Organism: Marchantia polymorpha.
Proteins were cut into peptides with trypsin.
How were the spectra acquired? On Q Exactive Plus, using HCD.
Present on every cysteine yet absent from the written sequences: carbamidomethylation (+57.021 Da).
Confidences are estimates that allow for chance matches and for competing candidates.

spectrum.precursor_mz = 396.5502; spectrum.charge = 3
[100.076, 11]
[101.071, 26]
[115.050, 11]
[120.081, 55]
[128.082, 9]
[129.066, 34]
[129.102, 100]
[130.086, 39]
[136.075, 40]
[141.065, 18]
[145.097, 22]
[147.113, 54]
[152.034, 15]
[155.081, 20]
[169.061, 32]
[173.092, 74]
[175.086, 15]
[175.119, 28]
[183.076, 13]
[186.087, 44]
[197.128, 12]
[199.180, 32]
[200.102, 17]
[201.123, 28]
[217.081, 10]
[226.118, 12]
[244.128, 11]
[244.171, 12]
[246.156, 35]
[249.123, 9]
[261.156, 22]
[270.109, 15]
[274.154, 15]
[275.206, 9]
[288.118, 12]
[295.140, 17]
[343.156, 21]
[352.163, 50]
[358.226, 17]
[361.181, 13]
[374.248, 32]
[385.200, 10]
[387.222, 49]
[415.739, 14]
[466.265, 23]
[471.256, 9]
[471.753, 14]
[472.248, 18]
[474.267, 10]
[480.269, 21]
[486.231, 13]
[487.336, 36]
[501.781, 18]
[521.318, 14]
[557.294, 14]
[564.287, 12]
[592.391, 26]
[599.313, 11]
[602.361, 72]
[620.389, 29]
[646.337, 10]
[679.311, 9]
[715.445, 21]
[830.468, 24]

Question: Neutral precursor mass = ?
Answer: Evaluating 3 × (m/z − 1.00728) gives 1186.629 Da.

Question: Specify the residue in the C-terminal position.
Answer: Lysine, written K.

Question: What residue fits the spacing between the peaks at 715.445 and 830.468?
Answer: Difference 115.023, in line with aspartate (D) (residue mass 115.027).

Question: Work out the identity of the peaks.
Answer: 129.102 is y(1)-H2O | 602.361 is y(5) | 147.113 is y(1) | 186.087 is b(2) | 130.086 is y(1)-NH3 | 487.336 is y(4) | 374.248 is y(3) | 169.061 is b(2)-NH3 | 101.071 is Imm-Q | 830.468 is y(7) | 466.265 is y(8)^2 | 715.445 is y(6) | 501.781 is y(9)^2 | 358.226 is y(6)^2 | 270.109 is int(ATD-H2O) | 415.739 is y(7)^2 | 557.294 is y(10)-NH3^2 | 288.118 is int(ATD) | 244.171 is y(4)^2

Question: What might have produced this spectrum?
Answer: {"GQATDIDIARK": 0.99}

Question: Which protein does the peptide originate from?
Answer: ATP-dependent Clp protease proteolytic subunit (AXG93_3016s1370, A0A176WDB7), residues 232 to 242 (shared; other genes: 1).